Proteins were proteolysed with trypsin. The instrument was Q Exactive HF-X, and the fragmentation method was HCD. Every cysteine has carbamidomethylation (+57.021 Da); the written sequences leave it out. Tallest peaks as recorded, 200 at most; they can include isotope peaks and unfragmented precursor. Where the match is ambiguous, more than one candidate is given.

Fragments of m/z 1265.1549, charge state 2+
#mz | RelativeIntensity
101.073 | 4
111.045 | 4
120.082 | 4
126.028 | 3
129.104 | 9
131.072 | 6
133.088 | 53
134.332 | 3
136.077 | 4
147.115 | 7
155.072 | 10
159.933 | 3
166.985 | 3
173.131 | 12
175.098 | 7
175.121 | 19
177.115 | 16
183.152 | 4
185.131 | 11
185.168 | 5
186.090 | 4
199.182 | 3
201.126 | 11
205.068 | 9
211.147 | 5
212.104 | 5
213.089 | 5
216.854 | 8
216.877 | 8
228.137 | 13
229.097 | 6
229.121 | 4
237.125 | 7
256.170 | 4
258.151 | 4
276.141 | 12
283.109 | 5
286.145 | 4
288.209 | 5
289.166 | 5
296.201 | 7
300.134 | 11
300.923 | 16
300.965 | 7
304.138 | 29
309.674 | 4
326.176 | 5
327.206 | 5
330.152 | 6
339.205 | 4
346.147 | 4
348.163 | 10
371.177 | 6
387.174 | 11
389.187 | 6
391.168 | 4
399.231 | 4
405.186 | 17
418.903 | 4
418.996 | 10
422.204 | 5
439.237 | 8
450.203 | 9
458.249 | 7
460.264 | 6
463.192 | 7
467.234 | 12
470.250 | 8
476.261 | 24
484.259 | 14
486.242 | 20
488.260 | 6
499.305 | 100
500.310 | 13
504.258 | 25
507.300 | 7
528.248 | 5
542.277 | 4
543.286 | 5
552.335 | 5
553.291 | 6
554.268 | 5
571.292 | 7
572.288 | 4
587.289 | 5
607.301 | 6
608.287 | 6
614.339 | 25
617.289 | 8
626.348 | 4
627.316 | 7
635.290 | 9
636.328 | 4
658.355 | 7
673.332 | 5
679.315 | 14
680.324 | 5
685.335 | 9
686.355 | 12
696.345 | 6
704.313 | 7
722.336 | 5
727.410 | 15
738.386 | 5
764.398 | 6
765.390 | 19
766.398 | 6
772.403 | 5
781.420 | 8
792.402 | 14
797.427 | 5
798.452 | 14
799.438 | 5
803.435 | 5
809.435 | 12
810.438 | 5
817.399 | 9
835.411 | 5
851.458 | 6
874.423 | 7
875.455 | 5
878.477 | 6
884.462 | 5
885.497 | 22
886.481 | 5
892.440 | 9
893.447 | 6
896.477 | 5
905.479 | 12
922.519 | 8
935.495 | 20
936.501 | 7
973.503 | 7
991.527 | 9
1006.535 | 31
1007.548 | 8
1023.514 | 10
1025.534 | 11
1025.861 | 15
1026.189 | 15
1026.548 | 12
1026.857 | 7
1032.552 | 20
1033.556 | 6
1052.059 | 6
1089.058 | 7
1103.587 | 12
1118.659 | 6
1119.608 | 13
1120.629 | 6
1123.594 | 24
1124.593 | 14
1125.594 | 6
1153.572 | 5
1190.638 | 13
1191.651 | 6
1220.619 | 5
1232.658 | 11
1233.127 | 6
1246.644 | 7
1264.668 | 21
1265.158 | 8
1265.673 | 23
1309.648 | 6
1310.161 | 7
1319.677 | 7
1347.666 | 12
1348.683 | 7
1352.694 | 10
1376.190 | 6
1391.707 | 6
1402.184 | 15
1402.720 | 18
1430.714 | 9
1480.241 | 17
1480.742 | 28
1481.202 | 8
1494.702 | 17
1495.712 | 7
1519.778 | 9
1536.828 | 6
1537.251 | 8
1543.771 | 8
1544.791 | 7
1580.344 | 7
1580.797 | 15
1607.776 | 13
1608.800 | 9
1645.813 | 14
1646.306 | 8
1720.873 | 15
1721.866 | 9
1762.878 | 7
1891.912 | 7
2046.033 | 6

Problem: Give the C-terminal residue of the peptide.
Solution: Arginine [R].

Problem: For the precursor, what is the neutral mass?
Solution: Take the m/z, subtract 1.00728, multiply what remains by 2, and you get 2528.295 Da.

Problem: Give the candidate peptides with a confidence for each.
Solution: ALANNPDILLM[+15.9949]DEAFSALDPLNR
Probability: 0.99
Close rivals: -

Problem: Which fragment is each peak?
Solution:
499.305  y4
614.339  y5
885.497  y8
1032.552  y9
175.121  y1
1494.702  y13
1720.873  y15
727.410  y6
484.259  b5
792.402  b8-NH3
679.315  b7-NH3
798.452  y7
1607.776  y14
500.310  y4 iso1
1103.587  y10
1347.666  y12
467.234  b5-NH3
905.479  b9-NH3
809.435  b8
1232.658  y11
300.134  ANN internal
185.131  b2
1023.514  y18 2+
991.527  y18-CH4SO 2+
1721.866  y15 iso1
922.519  b9
781.420  y7-NH3
1495.712  y13 iso1
1033.556  y9 iso1
2046.033  y18
696.345  b7
1220.619  y22-H2O 2+
326.176  PDI internal
289.166  y2
680.324  b7-NH3 iso1
810.438  b8 iso1
256.170  b3
120.082  Imm-F

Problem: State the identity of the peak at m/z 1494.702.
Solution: The annotation at m/z 1494.702 is y13, which stands for the last 13 residues (MDEAFSALDPLNR), charge 1+.